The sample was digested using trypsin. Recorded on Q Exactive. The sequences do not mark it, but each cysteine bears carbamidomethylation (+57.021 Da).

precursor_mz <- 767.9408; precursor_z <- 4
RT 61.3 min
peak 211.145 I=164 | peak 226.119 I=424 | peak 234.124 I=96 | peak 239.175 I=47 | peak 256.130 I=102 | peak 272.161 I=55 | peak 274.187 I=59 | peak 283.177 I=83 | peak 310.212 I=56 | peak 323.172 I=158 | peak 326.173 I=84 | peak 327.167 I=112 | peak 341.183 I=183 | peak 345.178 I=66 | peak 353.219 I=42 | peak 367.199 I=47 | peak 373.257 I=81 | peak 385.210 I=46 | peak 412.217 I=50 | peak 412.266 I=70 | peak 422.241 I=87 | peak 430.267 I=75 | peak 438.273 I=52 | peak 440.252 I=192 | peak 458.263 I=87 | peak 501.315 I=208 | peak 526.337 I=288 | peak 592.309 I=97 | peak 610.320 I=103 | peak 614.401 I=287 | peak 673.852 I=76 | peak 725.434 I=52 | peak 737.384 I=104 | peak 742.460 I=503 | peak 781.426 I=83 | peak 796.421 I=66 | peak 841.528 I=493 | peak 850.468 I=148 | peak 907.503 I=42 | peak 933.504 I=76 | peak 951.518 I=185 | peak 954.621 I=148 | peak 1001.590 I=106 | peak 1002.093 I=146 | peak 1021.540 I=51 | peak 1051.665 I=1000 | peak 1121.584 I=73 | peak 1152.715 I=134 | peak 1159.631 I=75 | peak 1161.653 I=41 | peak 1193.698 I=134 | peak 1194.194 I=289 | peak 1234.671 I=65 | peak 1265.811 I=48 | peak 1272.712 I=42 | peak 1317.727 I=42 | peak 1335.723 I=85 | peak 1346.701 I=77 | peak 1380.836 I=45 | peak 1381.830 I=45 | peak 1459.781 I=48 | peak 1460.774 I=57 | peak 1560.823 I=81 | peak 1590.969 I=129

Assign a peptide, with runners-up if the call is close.
1. ALSSVPQPSSLPGKEPLDITPLVQLQVVR	very strong

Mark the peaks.
274.187 is y2 +VR; 373.257 is y3 +V; 501.315 is y4 +Q; 614.401 is y5 +L; 742.460 is y6 +Q; 841.528 is y7 +V; 954.621 is y8 +L; 1051.665 is y9 +P; 526.337 is y9 2+; 1152.715 is y10 +T; 1265.811 is y11 +I; 1380.836 is y12 +D; 1590.969 is y14 +PL; 1001.590 is y18 2+; 1193.698 is y22 2+; 272.161 is b3 +ALS; 458.263 is b5 +SV; 725.434 is y6-NH3; 341.183 is b4-H2O; 440.252 is b5-H2O; 1460.774 is b15-H2O; 430.267 is a5; 211.145 is internal LP; 226.119 is internal PQ; 283.177 is internal PGK; 310.212 is internal PLV; 323.172 is internal PQP; 326.173 is internal PLD; 385.210 is internal PSSL; 422.241 is internal VPQP; 438.273 is internal PLVQ; 610.320 is internal PQPSSL; 1002.093 is y18 2+ isotope; 1194.194 is y22 2+ isotope; 1381.830 is y12 isotope

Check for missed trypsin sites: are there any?
1, namely after K14.

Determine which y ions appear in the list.
y2, y3, y4, y5, y6, y7, y8, y9, y10, y11, y12, y14, y18 and y22.